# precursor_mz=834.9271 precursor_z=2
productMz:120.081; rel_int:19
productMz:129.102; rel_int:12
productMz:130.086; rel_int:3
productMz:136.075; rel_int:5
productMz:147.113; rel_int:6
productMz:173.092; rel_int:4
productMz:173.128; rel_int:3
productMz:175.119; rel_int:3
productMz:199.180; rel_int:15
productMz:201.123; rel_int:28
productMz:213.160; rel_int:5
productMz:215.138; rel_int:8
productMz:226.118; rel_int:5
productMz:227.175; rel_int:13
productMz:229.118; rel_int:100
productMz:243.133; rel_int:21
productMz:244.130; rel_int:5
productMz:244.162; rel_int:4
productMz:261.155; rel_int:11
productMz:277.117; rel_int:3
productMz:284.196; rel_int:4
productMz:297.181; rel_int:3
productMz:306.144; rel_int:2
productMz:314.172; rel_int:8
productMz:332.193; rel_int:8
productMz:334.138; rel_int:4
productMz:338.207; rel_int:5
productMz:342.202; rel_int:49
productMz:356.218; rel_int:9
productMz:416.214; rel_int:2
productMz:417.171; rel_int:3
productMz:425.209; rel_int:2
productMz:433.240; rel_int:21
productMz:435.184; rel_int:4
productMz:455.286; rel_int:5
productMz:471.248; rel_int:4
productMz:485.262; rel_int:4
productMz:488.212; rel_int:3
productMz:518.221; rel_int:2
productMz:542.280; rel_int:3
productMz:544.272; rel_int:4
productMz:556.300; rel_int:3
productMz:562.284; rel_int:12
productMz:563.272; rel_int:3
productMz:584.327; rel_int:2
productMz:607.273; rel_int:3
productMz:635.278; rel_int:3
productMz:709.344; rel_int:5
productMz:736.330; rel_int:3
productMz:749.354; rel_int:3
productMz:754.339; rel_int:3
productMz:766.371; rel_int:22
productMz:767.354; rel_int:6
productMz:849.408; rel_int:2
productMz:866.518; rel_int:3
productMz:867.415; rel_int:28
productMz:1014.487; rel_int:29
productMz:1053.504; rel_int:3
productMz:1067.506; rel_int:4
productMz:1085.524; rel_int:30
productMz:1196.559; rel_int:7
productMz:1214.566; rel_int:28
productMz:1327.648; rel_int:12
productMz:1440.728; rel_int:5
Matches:
- VELLEAFTGFETANK, 99%
PTMs: none
Calculated mass: 1667.8407 Da
Mass error: -0.6 ppm
Share of listed intensity explained: 88%
Bonds covered: 13 of 14
Neutral mass: 1667.840 Da
Order not fixed by the main ion series: V1-E2
Ions assigned:
| m/z | ion |
|---|---|
| 229.118 | b_2 |
| 342.202 | b_3 |
| 1085.524 | y_10 |
| 1014.487 | y_9 |
| 201.123 | a_2 |
| 1214.566 | y_11 |
| 867.415 | y_8 |
| 766.371 | y_7 |
| 433.240 | y_4 |
| 243.133 | internal-EL |
| 120.081 | imm(F) |
| 199.180 | internal-LL-CO |
| 227.175 | internal-LL |
| 129.102 | y_1-H2O |
| 1327.648 | y_12 |
| 562.284 | y_5 |
| 261.155 | y_2 |
| 356.218 | internal-ELL |
| 332.193 | y_3 |
| 314.172 | internal-LEA |
| 215.138 | internal-EL-CO |
| 1196.559 | y_11-H2O |
| 147.113 | y_1 |
| 709.344 | y_6 |
| 244.130 | y_2-NH3 |
| 455.286 | b_4 |
| 1440.728 | y_13 |
| 338.207 | internal-ELL-H2O |
| 435.184 | internal-TGFE |
| 485.262 | internal-ELLE |
| 334.138 | internal-GFE |
| 544.272 | y_5-H2O |
| 1067.506 | y_10-H2O |
| 173.092 | internal-TA |
| 130.086 | y_1-NH3 |
| 277.117 | internal-FE |
| 849.408 | y_8-H2O |
| 416.214 | y_4-NH3 |
| 306.144 | internal-FTG |
| 425.209 | y_8-H2O 2+ |
| 584.327 | b_5 |

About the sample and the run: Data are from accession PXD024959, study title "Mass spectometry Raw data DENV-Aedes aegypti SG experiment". Species listed for the study: Aedes aegypti and Dengue virus. Protease used: trypsin.